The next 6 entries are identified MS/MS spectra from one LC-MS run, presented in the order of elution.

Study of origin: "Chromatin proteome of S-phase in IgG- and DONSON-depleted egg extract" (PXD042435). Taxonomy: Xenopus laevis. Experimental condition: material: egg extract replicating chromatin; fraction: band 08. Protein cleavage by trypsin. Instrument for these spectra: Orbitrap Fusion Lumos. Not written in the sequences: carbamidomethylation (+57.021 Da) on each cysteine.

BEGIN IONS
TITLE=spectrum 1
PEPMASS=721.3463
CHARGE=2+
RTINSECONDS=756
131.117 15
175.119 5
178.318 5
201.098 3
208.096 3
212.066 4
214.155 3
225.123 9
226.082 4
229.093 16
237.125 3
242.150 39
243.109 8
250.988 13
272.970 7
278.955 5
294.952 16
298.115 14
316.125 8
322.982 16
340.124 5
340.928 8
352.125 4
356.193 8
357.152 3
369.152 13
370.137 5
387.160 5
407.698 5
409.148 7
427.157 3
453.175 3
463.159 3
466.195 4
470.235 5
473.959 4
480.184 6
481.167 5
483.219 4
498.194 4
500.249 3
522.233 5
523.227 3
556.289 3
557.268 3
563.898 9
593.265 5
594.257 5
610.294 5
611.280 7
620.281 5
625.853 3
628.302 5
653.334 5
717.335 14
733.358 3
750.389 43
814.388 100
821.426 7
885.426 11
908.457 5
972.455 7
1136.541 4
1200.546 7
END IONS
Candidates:
  LQNNSAPPPSM(ox)NR, probability 0.99
PTMs: oxidation on M11 | Precursor error: +0.1 ppm
Peaks accounted for:
- y7, 814.388
- y7-CH4SO, 750.389
- b2, 242.150
- int NN, 229.093
- y6, 717.335
- int NNS-H2O, 298.115
- y8, 885.426
- b2-NH3, 225.123
- b3, 356.193
- int QN, 243.109
- int NNS, 316.125
- y9, 972.455
- y8-CH4SO, 821.426
- y11, 1200.546
- b6-NH3, 611.280
- y6-CH4SO, 653.334
- y9-CH4SO, 908.457
- int NNSA, 387.160
- b6-H2O, 610.294
- y1, 175.119
- y7²⁺, 407.698
- y5, 620.281
- b4, 470.235
- b6, 628.302
- y11-CH4SO, 1136.541
- y4, 523.227
- int NN-CO, 201.098
- b5, 557.268
- int QNN, 357.152
- a2, 214.155

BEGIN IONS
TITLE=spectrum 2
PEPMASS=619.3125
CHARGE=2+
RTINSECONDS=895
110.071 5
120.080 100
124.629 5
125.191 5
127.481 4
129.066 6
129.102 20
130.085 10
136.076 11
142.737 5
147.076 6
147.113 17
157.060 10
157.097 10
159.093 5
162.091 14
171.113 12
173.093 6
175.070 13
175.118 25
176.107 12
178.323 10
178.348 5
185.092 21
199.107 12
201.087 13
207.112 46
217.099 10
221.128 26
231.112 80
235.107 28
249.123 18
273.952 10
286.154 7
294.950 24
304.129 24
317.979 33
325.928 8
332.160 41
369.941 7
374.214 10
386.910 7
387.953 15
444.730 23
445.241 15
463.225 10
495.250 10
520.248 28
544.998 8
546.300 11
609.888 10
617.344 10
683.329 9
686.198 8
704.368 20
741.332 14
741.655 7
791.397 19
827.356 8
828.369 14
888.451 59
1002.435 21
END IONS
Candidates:
  FTTPSSATAAQR, probability 0.99
PTMs: none | Precursor error: +0.5 ppm
Peaks accounted for:
- imm(F), 120.080
- b2-H2O, 231.112
- y9, 888.451
- b3-H2O, 332.160
- a2, 221.128
- y1, 175.118
- y9²⁺, 444.730
- int PS, 185.092
- y7, 704.368
- y8, 791.397
- b2, 249.123
- int SS, 175.070
- int TP-CO, 171.113
- int TP, 199.107
- y5, 546.300
- y10²⁺, 495.250
- int PS-CO, 157.097
- int SS-H2O, 157.060
- y3, 374.214
- y2-NH3, 286.154
- int AT, 173.093
- int SS-CO, 147.076

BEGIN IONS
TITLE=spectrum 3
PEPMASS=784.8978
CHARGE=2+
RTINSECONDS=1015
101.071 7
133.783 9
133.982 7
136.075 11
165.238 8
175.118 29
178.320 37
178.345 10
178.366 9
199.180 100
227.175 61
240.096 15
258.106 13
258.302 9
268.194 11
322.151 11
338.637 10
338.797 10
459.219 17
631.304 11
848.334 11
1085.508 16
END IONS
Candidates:
  LIEQGLNDNLHM(ox)R, probability 0.90
PTMs: oxidation on M12 | Precursor error: +2.1 ppm
Peaks accounted for:
- a2, 199.180
- b2, 227.175
- y1, 175.118
- y3, 459.219
- y9, 1085.508
- int EQ-H2O, 240.096
- int EQ, 258.106
- y2, 322.151
- imm(Q), 101.071

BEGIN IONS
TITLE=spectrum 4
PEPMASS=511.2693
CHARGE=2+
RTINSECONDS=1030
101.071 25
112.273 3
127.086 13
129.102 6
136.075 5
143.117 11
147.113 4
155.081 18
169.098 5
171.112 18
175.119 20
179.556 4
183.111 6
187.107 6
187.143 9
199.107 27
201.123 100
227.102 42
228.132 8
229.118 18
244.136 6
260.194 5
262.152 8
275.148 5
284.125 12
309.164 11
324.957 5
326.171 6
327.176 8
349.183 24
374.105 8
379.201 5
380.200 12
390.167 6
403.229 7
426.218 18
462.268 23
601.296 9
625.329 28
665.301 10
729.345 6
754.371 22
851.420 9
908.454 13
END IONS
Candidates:
  LGPEYISSR, probability 0.99
PTMs: none | Precursor error: +0.0 ppm
Peaks accounted for:
- y5, 625.329
- y3, 349.183
- y4, 462.268
- y6, 754.371
- y1, 175.119
- y7²⁺, 426.218
- b2, 171.112
- y8, 908.454
- int GPE, 284.125
- a2, 143.117
- y7, 851.420
- y2, 262.152
- int PEY, 390.167
- y2-H2O, 244.136
- imm(Y), 136.075
- b4-H2O, 379.201

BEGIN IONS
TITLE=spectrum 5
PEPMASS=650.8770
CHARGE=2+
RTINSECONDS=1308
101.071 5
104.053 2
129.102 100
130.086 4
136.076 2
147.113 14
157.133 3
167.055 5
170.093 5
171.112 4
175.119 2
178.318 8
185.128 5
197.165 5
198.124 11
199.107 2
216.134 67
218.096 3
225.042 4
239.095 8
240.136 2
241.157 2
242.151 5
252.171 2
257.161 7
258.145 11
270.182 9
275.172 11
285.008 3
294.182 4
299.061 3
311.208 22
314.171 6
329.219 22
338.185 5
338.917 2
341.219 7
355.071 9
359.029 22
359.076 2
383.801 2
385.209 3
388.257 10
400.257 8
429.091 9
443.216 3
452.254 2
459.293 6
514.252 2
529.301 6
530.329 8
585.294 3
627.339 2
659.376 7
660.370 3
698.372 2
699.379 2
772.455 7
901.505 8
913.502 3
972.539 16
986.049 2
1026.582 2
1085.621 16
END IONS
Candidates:
  SKLAELEAALQK, probability 0.99
PTMs: none | Precursor error: -0.3 ppm
Peaks accounted for:
- y1-H2O, 129.102
- b2, 216.134
- b3, 329.219
- b3-H2O, 311.208
- y9, 972.539
- y10, 1085.621
- y1, 147.113
- b2-H2O, 198.124
- y2, 275.172
- y2-NH3, 258.145
- y3, 388.257
- y8, 901.505
- b4, 400.257
- y5, 530.329
- y2-H2O, 257.161
- y6, 659.376
- y7, 772.455
- y4, 459.293
- int LAE, 314.171
- b5, 529.301
- int LA, 185.128
- int LQ, 242.151
- imm(Q), 101.071
- y1-NH3, 130.086
- int LA-CO, 157.133
- int LEAA, 385.209
- b9, 913.502
- int AELE, 443.216
- b2-NH3, 199.107
- b10, 1026.582

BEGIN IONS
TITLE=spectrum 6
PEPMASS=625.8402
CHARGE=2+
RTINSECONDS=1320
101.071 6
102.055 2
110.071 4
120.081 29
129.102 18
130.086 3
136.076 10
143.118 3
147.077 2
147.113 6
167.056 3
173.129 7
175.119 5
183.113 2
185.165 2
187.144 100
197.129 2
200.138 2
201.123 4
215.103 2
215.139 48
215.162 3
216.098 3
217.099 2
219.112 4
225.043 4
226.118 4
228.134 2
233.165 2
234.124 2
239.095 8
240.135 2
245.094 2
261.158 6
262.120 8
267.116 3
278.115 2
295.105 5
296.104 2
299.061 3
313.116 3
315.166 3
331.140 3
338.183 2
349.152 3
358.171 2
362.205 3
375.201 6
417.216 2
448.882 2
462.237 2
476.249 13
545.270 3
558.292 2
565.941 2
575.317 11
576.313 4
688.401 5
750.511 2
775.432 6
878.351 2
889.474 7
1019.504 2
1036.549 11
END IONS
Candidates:
  TLFNSIVTNNK, probability 0.99
PTMs: none | Precursor error: -0.6 ppm
Peaks accounted for:
- a2, 187.144
- b2, 215.139
- imm(F), 120.081
- y1-H2O, 129.102
- b4, 476.249
- y5, 575.317
- y9, 1036.549
- int FN, 262.120
- int SI-CO, 173.129
- y8, 889.474
- y1, 147.113
- b7, 775.432
- y2, 261.158
- y3, 375.201
- y6, 688.401
- int SI, 201.123
- b5-H2O, 545.270
- int TN, 216.098
- int FNS-H2O, 331.140
- int FNS, 349.152
- b3, 362.205
- y1-NH3, 130.086
- int NSI, 315.166
- y9-NH3, 1019.504
- y3-NH3, 358.171
- int SI-H2O, 183.113
- int FN-CO, 234.124
- int LFNS, 462.237
- b2-H2O, 197.129
- y5-NH3, 558.292